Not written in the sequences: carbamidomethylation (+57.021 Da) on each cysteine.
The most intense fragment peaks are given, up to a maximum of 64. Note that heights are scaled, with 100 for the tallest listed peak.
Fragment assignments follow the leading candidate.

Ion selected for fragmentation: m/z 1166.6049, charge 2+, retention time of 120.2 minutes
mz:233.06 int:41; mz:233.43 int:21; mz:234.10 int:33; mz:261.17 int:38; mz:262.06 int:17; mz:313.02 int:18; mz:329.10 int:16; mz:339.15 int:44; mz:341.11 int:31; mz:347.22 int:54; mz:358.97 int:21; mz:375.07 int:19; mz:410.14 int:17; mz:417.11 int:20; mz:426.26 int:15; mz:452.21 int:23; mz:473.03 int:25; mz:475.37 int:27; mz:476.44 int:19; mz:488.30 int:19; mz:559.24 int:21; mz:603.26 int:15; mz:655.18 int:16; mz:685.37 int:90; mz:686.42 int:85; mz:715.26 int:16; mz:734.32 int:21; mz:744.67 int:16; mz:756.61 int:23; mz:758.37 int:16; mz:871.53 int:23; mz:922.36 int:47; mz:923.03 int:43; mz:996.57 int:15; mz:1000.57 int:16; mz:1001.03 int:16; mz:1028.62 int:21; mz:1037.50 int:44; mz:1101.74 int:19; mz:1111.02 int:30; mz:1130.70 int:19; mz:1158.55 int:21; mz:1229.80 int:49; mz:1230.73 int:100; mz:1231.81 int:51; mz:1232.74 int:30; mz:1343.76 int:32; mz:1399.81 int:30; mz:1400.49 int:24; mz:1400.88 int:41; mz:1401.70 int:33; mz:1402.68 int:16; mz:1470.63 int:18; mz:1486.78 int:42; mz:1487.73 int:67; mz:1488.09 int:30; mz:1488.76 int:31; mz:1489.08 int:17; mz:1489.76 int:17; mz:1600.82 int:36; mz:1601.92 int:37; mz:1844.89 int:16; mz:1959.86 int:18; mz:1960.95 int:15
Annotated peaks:
y4: 475.37
y6: 685.37
y7: 756.61
y8: 871.53
y9: 1000.57
y11: 1230.73
y12: 1343.76
y13: 1400.88
y14: 1487.73
y14^2+: 744.67
y15: 1600.82
y18^2+: 922.36
b2: 261.17
b3: 375.07
y3-H2O: 329.10
b7-NH3: 715.26
a2: 233.06
y3 or a3: 347.22
prec-NH3^2+: 1158.55
y11 isotope: 1231.81
y13 isotope: 1401.70
y15 isotope: 1601.92
Interpretation: IFNNGADLSGITEEN[+0.9840]APLKLSK
ID confidence: 98%
Other possibilities: none found
Calculated monoisotopic mass: 2331.1958 Da; Explained intensity: 44%; Bond coverage: 13 of 21; Measured neutral mass: 2331.195 Da; Residues the ladder does not order: I1-F2, G5-D7, T12-E13, P17-L18, K19-K22

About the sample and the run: Species: Mus musculus. Digestion of the proteins employed trypsin. Fragment m/z values are accurate only to about 0.5.